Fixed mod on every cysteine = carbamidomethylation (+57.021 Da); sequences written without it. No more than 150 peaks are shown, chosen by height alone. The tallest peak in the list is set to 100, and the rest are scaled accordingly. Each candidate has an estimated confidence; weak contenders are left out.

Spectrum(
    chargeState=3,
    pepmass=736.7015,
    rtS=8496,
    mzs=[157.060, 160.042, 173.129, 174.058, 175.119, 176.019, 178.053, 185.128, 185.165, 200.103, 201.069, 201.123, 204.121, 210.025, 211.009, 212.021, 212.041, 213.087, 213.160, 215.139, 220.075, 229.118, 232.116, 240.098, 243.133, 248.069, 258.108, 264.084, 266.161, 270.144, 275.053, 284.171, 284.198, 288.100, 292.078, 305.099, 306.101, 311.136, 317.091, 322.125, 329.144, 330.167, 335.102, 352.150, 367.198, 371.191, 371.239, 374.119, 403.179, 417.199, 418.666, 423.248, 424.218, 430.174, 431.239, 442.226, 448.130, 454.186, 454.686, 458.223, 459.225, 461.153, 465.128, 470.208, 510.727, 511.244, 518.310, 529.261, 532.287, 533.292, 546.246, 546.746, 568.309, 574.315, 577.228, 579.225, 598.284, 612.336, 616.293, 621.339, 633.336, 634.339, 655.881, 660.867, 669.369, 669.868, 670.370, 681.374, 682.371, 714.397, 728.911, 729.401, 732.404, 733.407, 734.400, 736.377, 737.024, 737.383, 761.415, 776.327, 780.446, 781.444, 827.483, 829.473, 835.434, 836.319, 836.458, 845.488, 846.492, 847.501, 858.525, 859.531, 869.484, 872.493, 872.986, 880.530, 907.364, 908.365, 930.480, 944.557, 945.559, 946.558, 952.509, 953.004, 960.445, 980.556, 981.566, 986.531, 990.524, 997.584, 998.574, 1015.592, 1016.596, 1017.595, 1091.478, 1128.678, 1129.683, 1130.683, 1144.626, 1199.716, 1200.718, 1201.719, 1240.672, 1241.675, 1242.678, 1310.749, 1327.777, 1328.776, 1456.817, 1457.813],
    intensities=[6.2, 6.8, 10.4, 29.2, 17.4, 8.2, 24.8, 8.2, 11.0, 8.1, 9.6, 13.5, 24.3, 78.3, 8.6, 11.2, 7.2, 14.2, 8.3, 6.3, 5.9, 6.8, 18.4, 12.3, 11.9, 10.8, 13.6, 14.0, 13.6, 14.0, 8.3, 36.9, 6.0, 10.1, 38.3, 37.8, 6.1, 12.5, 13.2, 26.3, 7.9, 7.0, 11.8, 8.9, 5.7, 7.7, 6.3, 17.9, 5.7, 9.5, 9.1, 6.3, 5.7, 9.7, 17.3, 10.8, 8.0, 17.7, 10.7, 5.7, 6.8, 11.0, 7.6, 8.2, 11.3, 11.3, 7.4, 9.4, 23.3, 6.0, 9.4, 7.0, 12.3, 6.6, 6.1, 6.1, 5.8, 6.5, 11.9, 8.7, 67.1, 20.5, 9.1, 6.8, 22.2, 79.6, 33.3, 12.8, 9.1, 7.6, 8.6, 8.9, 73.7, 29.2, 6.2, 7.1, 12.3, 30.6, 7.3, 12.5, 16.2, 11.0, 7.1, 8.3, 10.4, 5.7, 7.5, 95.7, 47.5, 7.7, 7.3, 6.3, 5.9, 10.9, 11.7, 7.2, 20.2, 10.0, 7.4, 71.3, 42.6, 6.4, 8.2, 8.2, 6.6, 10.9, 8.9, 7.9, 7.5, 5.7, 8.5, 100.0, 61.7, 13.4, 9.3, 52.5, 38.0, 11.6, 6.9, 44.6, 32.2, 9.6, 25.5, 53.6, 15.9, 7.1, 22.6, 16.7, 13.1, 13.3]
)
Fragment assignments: [(284.171, "y2 +HK"), (431.239, "y3 +F"), (532.287, "y4 +T"), (633.336, "y5 +T"), (732.404, "y6 +V"), (845.488, "y7 +L"), (423.248, "y7^2+"), (944.557, "y8 +V"), (1015.592, "y9 +A"), (1128.678, "y10 +L"), (1199.716, "y11 +A"), (1327.777, "y12 +Q"), (1456.817, "y13 +E"), (728.911, "y13^2+"), (872.493, "y16^2+ +SSL"), (952.509, "y17^2+ +C"), (174.058, "b1 +(ac)-M"), (305.099, "b2 +M"), (465.128, "b3 +C"), (266.161, "y2-18"), (714.397, "y6-18"), (827.483, "y7-18"), (997.584, "y9-18"), (998.574, "y9-17"), (1310.749, "y12-17"), (655.881, "y12-17^2+"), (173.129, "int(SL-28)"), (185.128, "int(AL)"), (185.165, "int(VL-28)"), (200.103, "int(QA)"), (201.123, "int(SL)"), (213.160, "int(VL)"), (215.139, "int(LE-28)"), (220.075, "int(CS-28)"), (240.098, "int(EQ-18)"), (243.133, "int(LE)"), (248.069, "int(CS)"), (258.108, "int(EQ)"), (264.084, "int(MC-28)"), (284.198, "int(LAV)"), (292.078, "int(MC)"), (311.136, "int(EQA-18)"), (317.091, "int(CSS-18)"), (329.144, "int(EQA)"), (330.167, "int(SLE)"), (335.102, "int(CSS)"), (371.191, "int(LEQ)"), (417.199, "int(SSLE)"), (458.223, "int(SLEQ)"), (306.101, "b2 iso1"), (533.292, "y4 iso1"), (634.339, "y5 iso1"), (733.407, "y6 iso1"), (846.492, "y7 iso1"), (847.501, "y7 iso2"), (872.986, "y16^2+ iso1"), (945.559, "y8 iso1"), (946.558, "y8 iso2"), (953.004, "y17^2+ iso1"), (1016.596, "y9 iso1"), (1017.595, "y9 iso2"), (1129.683, "y10 iso1"), (1130.683, "y10 iso2"), (1200.718, "y11 iso1"), (1201.719, "y11 iso2"), (1328.776, "y12 iso1"), (1457.813, "y13 iso1")]
Sequence: (ac)-MMCSSLEQALAVLVTTFHK
Certainty: confident, 99%
Explained intensity: 57%; Protein: Protein S100-A2 (S100A2, P29034); Precursor neutral mass: 2207.083 Da; Residues whose order the peaks leave open: S4-L6, H18-K19

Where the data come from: Sample source (organism): Homo sapiens. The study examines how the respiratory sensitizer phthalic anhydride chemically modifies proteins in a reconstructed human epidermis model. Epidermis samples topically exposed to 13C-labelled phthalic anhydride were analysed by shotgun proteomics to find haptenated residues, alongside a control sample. Sample conditions: material: reconstructed human epidermis. Proteins were cut into peptides with trypsin. Mass spectrometer used: Q Exactive HF.